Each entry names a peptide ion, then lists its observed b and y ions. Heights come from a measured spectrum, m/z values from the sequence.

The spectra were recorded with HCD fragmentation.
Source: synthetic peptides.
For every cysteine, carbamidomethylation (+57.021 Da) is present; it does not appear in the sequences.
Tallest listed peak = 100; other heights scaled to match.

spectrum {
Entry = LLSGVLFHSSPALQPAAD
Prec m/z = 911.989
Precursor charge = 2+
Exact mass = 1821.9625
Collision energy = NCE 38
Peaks
134.045:7 (y1)
205.082:19 (y2)
227.175:14 (b2)
276.119:20 (y3)
314.207:3 (b3)
371.229:5 (b4)
373.172:100 (y4)
470.297:14 (b5)
501.230:3 (y5)
583.381:7 (b6)
605.335:2 (b12++)
730.450:7 (b7)
867.509:22 (b8)
954.541:17 (b9)
1041.573:26 (b10)
1138.625:2 (b11)
1209.663:20 (b12)
1322.747:16 (b13)
1450.805:16 (b14)
}

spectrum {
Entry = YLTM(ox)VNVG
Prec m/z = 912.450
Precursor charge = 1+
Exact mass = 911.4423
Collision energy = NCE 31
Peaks
277.155:50 (b2)
289.151:8 (y3)
378.202:100 (b3)
388.219:9 (y4)
525.238:100 (b4)
535.254:13 (y5)
624.306:63 (b5)
738.349:62 (b6)
837.417:49 (b7)
}

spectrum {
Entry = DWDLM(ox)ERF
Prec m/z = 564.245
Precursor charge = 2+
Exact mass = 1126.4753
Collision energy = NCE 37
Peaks
302.114:44 (b2)
322.187:13 (y2)
417.140:27 (b3)
451.230:17 (y3)
598.265:35 (y4)
711.349:44 (y5)
826.376:100 (y6)
}

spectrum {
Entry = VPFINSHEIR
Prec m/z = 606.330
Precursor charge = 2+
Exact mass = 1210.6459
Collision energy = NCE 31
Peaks
175.119:12 (y1)
197.128:17 (b2)
288.203:22 (y2)
344.197:13 (b3)
378.193:4 (y6++)
417.246:5 (y3)
434.735:10 (y7++)
457.281:3 (b4)
508.270:17 (y8++)
554.305:9 (y4)
556.796:100 (y9++)
641.337:16 (y5)
755.379:52 (y6)
868.464:41 (y7)
924.457:3 (b8)
1015.532:41 (y8)
1112.585:9 (y9)
}

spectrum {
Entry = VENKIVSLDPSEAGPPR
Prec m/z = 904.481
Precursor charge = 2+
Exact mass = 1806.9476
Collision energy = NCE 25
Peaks
229.118:6 (b2)
343.161:12 (b3)
369.224:4 (y3)
426.246:6 (y4)
471.256:30 (b4)
497.283:9 (y5)
584.340:56 (b5)
683.409:44 (b6)
733.404:10 (y14++)
770.441:12 (b7)
790.426:27 (y15++)
810.410:100 (y8)
854.947:4 (y16++)
883.525:16 (b8)
925.437:39 (y9)
998.552:36 (b9)
1038.521:18 (y10)
1125.553:65 (y11)
1224.622:71 (y12)
1311.679:2 (b12)
1337.706:28 (y13)
1382.716:1 (b13)
1439.738:1 (b14)
}

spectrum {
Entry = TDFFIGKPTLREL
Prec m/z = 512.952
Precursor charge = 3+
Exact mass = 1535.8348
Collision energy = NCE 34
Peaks
217.082:31 (b2)
364.150:10 (b3)
364.719:13 (y6++)
417.246:2 (y3)
428.766:5 (y7++)
457.277:8 (y8++)
511.219:2 (b4)
513.819:16 (y9++)
530.330:4 (y4)
587.353:16 (y10++)
631.377:8 (y5)
660.887:14 (y11++)
718.401:6 (y12++)
728.430:100 (y6)
856.525:5 (y7)
913.547:36 (y8)
1026.631:11 (y9)
1173.699:1 (y10)
}

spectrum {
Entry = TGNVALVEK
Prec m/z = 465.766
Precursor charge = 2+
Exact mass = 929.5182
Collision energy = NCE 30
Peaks
147.113:18 (y1)
159.076:52 (b2)
273.119:52 (b3)
276.155:33 (y2)
372.188:9 (b4)
375.224:33 (y3)
443.225:3 (b5)
488.308:32 (y4)
556.309:2 (b6)
559.345:100 (y5)
655.377:5 (b7)
658.413:43 (y6)
772.456:44 (y7)
829.478:37 (y8)
}

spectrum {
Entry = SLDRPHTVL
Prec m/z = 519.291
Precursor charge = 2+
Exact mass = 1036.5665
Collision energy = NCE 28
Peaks
132.102:2 (y1)
201.123:17 (b2)
231.170:11 (y2)
316.150:3 (b3)
332.218:2 (y3)
353.685:22 (b6++)
361.719:3 (y6++)
404.209:100 (b7++)
419.233:2 (y7++)
453.743:53 (b8++)
469.277:1 (y4)
472.251:8 (b4)
475.775:2 (y8++)
566.330:3 (y5)
569.304:2 (b5)
706.363:29 (b6)
722.431:3 (y6)
807.411:15 (b7)
837.458:15 (y7)
906.479:3 (b8)
}

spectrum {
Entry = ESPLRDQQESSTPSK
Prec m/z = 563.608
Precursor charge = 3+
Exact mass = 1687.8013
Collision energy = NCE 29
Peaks
147.113:4 (y1)
217.082:10 (b2)
234.145:4 (y2)
331.198:34 (y3)
413.706:1 (b7++)
432.245:6 (y4)
477.736:3 (b8++)
519.277:14 (y5)
606.309:51 (y6)
631.802:19 (y11++)
688.344:14 (y12++)
735.352:38 (y7)
736.871:100 (y13++)
780.387:9 (y14++)
826.405:2 (b7)
863.411:8 (y8)
954.464:1 (b8)
}

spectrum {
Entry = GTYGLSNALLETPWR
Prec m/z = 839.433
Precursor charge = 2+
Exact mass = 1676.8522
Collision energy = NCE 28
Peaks
159.076:3 (b2)
175.119:8 (y1)
322.140:3 (b3)
361.198:3 (y2)
379.161:25 (b4)
458.251:65 (y3)
492.245:13 (b5)
559.299:72 (y4)
579.277:6 (b6)
678.867:2 (y12++)
688.341:65 (y5)
693.320:2 (b7)
760.399:11 (y13++)
764.357:11 (b8)
801.425:80 (y6)
810.923:2 (y14++)
877.441:7 (b9)
914.509:67 (y7)
985.547:38 (y8)
990.525:4 (b10)
1099.589:43 (y9)
1119.568:4 (b11)
1186.621:100 (y10)
1220.616:4 (b12)
1299.706:12 (y11)
1356.727:20 (y12)
1519.790:2 (y13)
}

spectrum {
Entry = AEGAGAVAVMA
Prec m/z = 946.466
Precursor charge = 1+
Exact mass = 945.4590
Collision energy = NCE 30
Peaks
201.087:14 (b2)
221.095:21 (y2)
258.108:17 (b3)
329.146:22 (b4)
386.167:29 (b5)
457.204:59 (b6)
556.273:80 (b7)
627.310:100 (b8)
726.378:38 (b9)
}

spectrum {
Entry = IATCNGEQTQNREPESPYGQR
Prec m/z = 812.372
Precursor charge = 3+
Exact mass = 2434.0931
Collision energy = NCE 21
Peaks
185.128:50 (b2)
751.836:50 (b13++)
781.371:50 (y13++)
845.401:50 (y14++)
933.442:50 (y8)
938.433:50 (y16++)
995.454:75 (y17++)
1075.469:50 (y18++)
1125.993:100 (y19++)
1161.512:25 (y20++)
}